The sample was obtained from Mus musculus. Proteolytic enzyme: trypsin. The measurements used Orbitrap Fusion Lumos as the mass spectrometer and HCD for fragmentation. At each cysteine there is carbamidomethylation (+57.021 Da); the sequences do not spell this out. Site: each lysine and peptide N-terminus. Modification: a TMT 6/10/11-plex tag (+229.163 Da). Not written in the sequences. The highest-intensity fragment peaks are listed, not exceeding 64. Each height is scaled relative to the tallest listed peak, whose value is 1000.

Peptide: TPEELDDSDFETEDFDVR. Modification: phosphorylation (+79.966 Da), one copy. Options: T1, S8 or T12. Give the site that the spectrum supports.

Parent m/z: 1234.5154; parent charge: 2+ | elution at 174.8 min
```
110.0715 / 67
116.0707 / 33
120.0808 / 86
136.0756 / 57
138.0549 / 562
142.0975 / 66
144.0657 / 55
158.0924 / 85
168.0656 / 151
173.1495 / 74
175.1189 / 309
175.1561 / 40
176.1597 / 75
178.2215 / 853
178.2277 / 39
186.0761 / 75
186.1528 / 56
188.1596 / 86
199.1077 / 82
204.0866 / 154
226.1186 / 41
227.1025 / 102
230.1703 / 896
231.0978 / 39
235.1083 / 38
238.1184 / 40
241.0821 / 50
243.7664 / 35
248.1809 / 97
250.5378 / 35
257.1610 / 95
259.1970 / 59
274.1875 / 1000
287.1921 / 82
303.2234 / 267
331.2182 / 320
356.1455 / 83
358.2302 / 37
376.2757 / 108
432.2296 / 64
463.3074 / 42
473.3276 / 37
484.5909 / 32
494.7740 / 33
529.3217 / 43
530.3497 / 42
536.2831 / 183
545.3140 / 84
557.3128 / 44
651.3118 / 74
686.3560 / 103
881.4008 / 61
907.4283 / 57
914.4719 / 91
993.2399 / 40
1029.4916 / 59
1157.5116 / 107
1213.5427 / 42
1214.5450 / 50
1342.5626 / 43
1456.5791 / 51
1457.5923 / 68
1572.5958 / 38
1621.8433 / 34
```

Agreement with y7 at 881.4008 and y9 at 1157.5116 is found for S8 but not for T12. Supporting ion data: b1 at 331.2182, b4 at 686.3560 and b6 at 914.4719. Fit: S8, not T1. The modification is located at S8, i.e. TPEELDDS(+79.97)DFETEDFDVR.

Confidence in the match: 99%
Fragment annotation: imm. F (120.0808), y1-NH3 (158.0924), y1 (175.1189), tag ion (230.1703), y2-NH3 (257.1610), y2 (274.1875), a1 (303.2234), b1 (331.2182), int. PEE (356.1455), a3 (529.3217), y4 (536.2831), b3 (557.3128), y5 (651.3118), b4 (686.3560), y7 (881.4008), b6 (914.4719), b7 (1029.4916), y9 (1157.5116), b9-H3PO4 (1213.5427), b9-H3PO4 13C (1214.5450), y12-H3PO4 (1456.5791), y12-H3PO4 13C (1457.5923)